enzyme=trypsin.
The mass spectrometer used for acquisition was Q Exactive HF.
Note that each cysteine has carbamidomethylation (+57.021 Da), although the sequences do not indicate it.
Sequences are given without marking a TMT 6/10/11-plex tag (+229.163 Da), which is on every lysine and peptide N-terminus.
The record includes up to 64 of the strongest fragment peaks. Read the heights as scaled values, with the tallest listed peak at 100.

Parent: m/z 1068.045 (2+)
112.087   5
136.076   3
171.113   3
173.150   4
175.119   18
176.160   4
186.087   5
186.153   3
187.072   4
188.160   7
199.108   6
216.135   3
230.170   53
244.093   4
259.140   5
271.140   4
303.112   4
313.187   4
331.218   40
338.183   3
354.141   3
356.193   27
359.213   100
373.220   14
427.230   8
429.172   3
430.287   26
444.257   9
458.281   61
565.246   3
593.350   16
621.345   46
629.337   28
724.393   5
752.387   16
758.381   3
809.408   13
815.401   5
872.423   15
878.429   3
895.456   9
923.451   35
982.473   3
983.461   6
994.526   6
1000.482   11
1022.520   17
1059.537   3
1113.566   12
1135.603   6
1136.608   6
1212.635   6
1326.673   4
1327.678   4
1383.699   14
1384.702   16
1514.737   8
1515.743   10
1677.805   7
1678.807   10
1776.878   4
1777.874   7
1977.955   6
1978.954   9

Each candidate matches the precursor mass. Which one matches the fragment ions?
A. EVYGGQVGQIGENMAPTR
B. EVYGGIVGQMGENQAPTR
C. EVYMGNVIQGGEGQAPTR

(C)
Matched b and y ions by option: 9 for A, 11 for B and 23 for C.

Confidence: firm
Annotation:
ion	m/z
imm R-NH3	112.087
imm Y	136.076
int. PT-CO	171.113
y1	175.119
int. QG	186.087
int. GE	187.072
int. PT	199.108
cleaved tag	230.170
int. GGE	244.093
y2-NH3	259.140
int. GNV	271.140
int. MGN	303.112
a1	331.218
y3-NH3	356.193
b1	359.213
y3	373.220
y4-NH3	427.230
a2	430.287
y4	444.257
b2	458.281
a3	593.350
b3	621.345
y6	629.337
a4	724.393
b4	752.387
y7	758.381
b5	809.408
y8	815.401
y9	872.423
a6	895.456
b6	923.451
y10-H2O	982.473
y10-NH3	983.461
a7	994.526
y10	1000.482
b7	1022.520
p-NH3++	1059.537
y11	1113.566
b8	1135.603
b8 isotope	1136.608
y12	1212.635
y13	1326.673
y13 isotope	1327.678
y14	1383.699
y14 isotope	1384.702
y15	1514.737
y15 isotope	1515.743
y16	1677.805
y16 isotope	1678.807
y17	1776.878
y17 isotope	1777.874